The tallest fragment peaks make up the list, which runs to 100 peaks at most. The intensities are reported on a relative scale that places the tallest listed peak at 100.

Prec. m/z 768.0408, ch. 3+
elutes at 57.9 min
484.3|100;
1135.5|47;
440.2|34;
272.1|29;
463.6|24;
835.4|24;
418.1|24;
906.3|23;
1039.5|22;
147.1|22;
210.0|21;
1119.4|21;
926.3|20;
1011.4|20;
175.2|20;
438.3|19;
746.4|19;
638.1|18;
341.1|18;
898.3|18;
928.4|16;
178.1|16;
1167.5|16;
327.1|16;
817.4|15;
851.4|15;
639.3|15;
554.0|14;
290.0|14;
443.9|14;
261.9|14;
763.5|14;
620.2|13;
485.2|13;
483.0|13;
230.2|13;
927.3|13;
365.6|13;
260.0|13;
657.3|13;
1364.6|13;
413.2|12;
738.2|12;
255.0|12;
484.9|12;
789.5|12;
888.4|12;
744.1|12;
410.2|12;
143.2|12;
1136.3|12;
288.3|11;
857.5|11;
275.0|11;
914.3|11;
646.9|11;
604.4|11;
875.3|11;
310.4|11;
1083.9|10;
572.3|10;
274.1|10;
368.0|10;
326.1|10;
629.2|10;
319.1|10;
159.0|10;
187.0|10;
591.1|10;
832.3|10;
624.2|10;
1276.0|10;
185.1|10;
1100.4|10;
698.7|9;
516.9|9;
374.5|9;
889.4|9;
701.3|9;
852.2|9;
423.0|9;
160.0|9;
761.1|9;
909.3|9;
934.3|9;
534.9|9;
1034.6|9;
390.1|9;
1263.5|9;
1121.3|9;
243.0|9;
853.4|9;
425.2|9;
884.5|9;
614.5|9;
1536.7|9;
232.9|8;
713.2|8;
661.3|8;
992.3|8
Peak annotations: 484.3 y4, 1135.5 y9, 440.2 b4, 272.1 b2, 463.6 b8^2, 906.3 y7, 1039.5 b9, 926.3 b8, 175.2 y1, 746.4 y6, 341.1 a3, 1167.5 b10, 927.3 b8+i, 255.0 b2-NH3, 888.4 y7-H2O, 274.1 y2, 698.7 b12^2, 1034.6 y8, 1263.5 y10, 1536.7 y12
First choice: DRPAPTQC[Carbamidomethyl]LQTQC[Carbamidomethyl]FDPLVR
Conf.: 99%
Calculated monoisotopic mass: 2301.0994 Da
Error: +0.5 ppm
Intensity explained: 32%
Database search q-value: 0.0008
Observed mass: 2301.101 Da

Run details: Protein digestion was performed with trypsin. Fragmentation method: HCD. Fragments were measured at unit resolution, so match them within 0.5 m/z.